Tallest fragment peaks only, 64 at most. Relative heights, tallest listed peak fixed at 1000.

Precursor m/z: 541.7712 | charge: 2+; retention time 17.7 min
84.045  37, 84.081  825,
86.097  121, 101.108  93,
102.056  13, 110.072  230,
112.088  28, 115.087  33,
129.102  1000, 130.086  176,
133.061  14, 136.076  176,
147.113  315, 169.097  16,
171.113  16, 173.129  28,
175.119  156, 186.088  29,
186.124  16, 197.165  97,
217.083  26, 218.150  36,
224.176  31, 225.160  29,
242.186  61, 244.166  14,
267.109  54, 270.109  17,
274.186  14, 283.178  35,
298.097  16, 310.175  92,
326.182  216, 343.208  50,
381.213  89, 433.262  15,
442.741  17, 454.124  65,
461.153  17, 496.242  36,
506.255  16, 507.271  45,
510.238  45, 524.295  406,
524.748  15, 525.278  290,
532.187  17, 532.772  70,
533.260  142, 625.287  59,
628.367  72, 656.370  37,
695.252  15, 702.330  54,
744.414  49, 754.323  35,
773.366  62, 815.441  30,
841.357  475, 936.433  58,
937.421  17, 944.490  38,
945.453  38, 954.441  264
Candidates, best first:
- KLSEEDAYK [0.99]
Monoisotopic mass: 1081.5292 Da
Mass error: -1.2 ppm
Backbone bonds with an ion: 8 of 8
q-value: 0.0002
Observed mass: 1081.528 Da
Order not fixed by the main ion series: none
Peak annotations: 129.102 is y1-18, 84.081 is Imm-K-17, 841.357 is y7, 147.113 is y1, 954.441 is y8, 136.076 is Imm-Y, 130.086 is y1-17, 533.260 is p-17(2+), 86.097 is Imm-L/I, 101.108 is a1, 310.175 is y2, 381.213 is y3, 773.366 is b7, 242.186 is b2, 625.287 is y5, 936.433 is b8, 702.330 is b6, 84.045 is Imm-E-18, 496.242 is y4, 754.323 is y6, 224.176 is b2-18, 225.160 is b2-17, 461.153 is SEED internal, 937.421 is y8-17, 102.056 is Imm-E

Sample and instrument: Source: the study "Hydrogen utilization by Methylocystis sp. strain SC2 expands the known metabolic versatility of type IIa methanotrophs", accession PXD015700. The sample was taken from Methylocystis hydrogenophila. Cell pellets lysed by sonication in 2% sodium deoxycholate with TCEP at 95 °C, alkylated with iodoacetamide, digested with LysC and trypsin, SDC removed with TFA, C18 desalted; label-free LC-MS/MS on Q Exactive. The sample: strain: SC2; material: cells. The peptides come from proteins digested with trypsin. The experiment used Q Exactive as its mass spectrometer.